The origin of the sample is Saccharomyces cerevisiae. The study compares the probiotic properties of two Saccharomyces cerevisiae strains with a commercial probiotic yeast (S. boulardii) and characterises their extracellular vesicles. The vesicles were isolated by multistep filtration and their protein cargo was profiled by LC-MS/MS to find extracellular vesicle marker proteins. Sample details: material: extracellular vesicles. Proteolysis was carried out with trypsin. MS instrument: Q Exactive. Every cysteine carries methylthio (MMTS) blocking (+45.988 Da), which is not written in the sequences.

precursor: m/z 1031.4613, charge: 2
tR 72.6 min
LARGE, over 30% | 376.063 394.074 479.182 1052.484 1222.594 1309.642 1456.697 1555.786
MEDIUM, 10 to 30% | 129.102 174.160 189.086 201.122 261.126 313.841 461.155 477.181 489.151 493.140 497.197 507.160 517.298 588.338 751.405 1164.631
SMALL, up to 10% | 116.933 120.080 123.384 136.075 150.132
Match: ECDIVFSGLDADYAGAIEK
Match probability: 99%
Modified residues: only the fixed ones
Molecular formula: C89H136N20O32S2
Matched intensity: 70%
Backbone bonds with an ion: 9 of 18
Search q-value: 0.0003
Species: Saccharomyces cerevisiae
Order not shown by the fragments: E1-D3, G8-L9, D10-D12, G15-K19
Peak assignments:
- 517.298: y5+
- 588.338: y6+ +A
- 751.405: y7+ +Y
- 1052.484: y10+ +DAD
- 1222.594: y12+ +GL
- 1309.642: y13+ +S
- 1456.697: y14+ +F
- 1555.786: y15+ +V
- 394.074: b3+ +ECD
- 507.160: b4+ +I
- 129.102: y1-H2O+
- 376.063: b3-H2O+
- 489.151: b4-H2O+
- 120.080: imm(F)
- 136.075: imm(Y)